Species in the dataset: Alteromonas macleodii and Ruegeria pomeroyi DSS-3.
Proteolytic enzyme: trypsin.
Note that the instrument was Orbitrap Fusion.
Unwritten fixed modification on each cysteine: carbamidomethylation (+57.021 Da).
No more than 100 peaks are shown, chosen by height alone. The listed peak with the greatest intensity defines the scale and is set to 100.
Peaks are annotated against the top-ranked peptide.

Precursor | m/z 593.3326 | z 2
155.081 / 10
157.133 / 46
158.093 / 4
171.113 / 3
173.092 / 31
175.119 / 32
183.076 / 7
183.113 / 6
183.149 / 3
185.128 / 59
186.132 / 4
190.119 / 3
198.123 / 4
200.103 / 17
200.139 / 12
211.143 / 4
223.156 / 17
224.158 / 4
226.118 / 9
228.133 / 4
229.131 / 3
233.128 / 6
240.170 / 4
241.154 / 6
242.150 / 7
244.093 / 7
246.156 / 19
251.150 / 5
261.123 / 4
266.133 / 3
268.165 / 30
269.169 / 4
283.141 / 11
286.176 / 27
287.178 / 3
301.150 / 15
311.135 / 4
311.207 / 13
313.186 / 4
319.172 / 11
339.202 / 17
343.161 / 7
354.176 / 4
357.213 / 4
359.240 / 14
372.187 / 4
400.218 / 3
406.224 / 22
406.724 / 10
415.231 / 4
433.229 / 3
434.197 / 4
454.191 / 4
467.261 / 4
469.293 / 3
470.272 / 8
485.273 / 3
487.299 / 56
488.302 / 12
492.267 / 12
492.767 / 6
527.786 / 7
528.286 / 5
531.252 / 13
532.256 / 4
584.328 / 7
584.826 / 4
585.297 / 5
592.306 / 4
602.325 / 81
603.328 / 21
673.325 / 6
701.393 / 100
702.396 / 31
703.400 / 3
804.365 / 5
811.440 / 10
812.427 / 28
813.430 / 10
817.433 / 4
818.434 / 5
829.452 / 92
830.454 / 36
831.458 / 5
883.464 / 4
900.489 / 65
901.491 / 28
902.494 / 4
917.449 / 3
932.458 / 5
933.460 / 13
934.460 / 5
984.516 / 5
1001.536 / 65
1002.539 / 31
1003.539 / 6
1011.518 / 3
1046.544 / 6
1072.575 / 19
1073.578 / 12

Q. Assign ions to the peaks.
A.
ion	m/z
y1+	175.119
y2+	246.156
y3+	359.240
y4+	487.299
y5+	602.325
y6+	701.393
y7+	829.452
y7++	415.231
y8+	900.489
y9+	1001.536
y10+	1072.575
b2+	185.128
b3+	286.176
b4+	357.213
b5+	485.273
y1-NH3+	158.093
y2-NH3+	229.131
y4-NH3+	470.272
y5-NH3+	585.297
y7-H2O+	811.440
y7-NH3+	812.427
y7-H2O++	406.224
y8-NH3+	883.464
y9-NH3+	984.516
y9-H2O++	492.267
y10-H2O++	527.786
b3-H2O+	268.165
b4-H2O+	339.202
b5-H2O+	467.261
a2+	157.133
prec-H2O++	584.328
AT-H2O internal	155.081
AT internal	173.092
AQ internal	200.103
QV-CO internal	200.139
QV internal	228.133
QL internal	242.150
DQ internal	244.093
TAQ-H2O internal	283.141
TAQ internal	301.150
QLA internal	313.186
QVD internal	343.161
ATAQ internal	372.187
TAQV internal	400.218
b2+ 13C	186.132
b3-H2O+ 13C	269.169
b3+ 13C	287.178
y7-H2O++ 13C	406.724
y4+ 13C	488.302
y9-H2O++ 13C	492.767
y10-H2O++ 13C	528.286
prec-H2O++ 13C	584.826
y5+ 13C	603.328
y6+ 13C	702.396
y6+ 13C2	703.400
y7-NH3+ 13C	813.430
y7+ 13C	830.454
y7+ 13C2	831.458
y8+ 13C	901.491
y8+ 13C2	902.494
y9+ 13C	1002.539
y9+ 13C2	1003.539
y10+ 13C	1073.578

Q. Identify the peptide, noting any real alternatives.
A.
1. LATAQVDQLAR - 0.99

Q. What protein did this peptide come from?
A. Manganese ABC transporter, ATP-binding protein (sitB, Q5LN47, Ruegeria pomeroyi), residues 254 to 264.

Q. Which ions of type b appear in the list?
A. b2, b3, b4 and b5.